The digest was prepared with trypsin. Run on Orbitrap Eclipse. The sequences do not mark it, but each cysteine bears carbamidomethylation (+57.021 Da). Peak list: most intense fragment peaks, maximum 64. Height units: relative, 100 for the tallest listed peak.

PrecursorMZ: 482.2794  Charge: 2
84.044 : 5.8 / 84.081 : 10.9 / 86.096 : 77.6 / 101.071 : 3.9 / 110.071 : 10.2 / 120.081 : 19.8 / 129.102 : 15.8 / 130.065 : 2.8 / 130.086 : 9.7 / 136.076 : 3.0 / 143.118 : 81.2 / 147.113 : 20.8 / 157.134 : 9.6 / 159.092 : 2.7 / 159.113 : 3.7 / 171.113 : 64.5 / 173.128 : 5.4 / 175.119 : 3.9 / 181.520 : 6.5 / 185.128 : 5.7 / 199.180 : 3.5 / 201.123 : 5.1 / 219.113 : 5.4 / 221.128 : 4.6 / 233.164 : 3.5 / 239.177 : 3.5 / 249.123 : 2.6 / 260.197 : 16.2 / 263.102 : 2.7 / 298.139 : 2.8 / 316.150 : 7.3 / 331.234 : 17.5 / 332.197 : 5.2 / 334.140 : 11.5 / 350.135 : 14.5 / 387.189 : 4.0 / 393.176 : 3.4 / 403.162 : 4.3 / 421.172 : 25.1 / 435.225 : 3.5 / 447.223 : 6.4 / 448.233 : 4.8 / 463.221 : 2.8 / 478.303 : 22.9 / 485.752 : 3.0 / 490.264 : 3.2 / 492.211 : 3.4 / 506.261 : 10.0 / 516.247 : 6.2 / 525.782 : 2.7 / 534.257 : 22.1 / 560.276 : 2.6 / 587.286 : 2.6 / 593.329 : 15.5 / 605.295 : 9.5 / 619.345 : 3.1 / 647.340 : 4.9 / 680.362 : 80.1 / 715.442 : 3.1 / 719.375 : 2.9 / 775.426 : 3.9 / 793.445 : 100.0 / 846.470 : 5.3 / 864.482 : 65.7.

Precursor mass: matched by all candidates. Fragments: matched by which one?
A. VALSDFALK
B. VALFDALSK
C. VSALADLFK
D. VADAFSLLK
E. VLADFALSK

A

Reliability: 99%
Fragment matches: 84.081 = Imm-K-17; 86.096 = Imm-L/I; 120.081 = Imm-F; 129.102 = y1-18; 130.086 = y1-17; 143.118 = a2; 147.113 = y1; 157.134 = internal AL-28; 171.113 = b2; 173.128 = internal LS-28; 185.128 = internal AL; 201.123 = internal LS; 219.113 = internal FA; 260.197 = y2; 263.102 = internal DF; 298.139 = internal LSD-18; 316.150 = internal LSD; 331.234 = y3; 332.197 = internal FAL; 334.140 = internal DFA; 350.135 = internal SDF; 387.189 = internal ALSD; 421.172 = internal SDFA; 447.223 = internal DFAL; 463.221 = internal LSDF; 478.303 = y4; 593.329 = y5; 680.362 = y6; 793.445 = y7; 846.470 = y8-18; 864.482 = y8